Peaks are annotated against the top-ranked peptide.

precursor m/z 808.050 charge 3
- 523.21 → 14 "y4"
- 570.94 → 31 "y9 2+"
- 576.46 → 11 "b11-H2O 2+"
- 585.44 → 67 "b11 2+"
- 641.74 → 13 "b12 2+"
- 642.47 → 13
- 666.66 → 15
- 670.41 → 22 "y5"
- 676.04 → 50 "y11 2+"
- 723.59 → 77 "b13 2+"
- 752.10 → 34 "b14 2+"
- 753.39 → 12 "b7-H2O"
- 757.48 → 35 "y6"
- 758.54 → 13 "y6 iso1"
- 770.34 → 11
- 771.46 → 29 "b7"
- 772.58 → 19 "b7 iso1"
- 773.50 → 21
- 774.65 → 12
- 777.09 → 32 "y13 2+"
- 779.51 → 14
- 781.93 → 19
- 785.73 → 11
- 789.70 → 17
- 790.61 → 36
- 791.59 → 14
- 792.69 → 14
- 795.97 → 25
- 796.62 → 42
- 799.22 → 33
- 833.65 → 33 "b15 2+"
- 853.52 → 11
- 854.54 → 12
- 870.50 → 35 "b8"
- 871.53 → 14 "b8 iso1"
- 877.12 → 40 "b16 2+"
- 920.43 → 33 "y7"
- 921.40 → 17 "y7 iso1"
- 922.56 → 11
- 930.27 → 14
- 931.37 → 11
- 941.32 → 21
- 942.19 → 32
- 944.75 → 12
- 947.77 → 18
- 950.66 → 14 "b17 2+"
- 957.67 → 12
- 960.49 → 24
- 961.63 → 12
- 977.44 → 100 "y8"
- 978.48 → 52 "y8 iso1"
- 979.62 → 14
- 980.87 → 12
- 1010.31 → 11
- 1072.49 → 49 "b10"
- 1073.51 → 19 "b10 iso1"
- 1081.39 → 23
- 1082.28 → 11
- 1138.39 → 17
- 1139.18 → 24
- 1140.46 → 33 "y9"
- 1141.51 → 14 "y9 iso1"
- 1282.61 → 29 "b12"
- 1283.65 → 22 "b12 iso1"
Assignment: IVGQNC(+57.02)VVSDPLYGYSFDFNK (very strong)
Modifications: carbamidomethylation on C6 | Explained intensity: 62% | Backbone bonds with an ion: 10 of 20 | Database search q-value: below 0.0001 | Precursor neutral mass: 2421.128 Da | Order not fixed by the main ion series: I1-V7, S9-D10, D18-K21

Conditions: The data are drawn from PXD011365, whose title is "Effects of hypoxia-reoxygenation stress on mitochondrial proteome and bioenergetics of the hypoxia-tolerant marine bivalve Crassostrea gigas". organism=Magallana gigas. Digestion: trypsin. The fragment scans are low resolution (about ±0.5 m/z).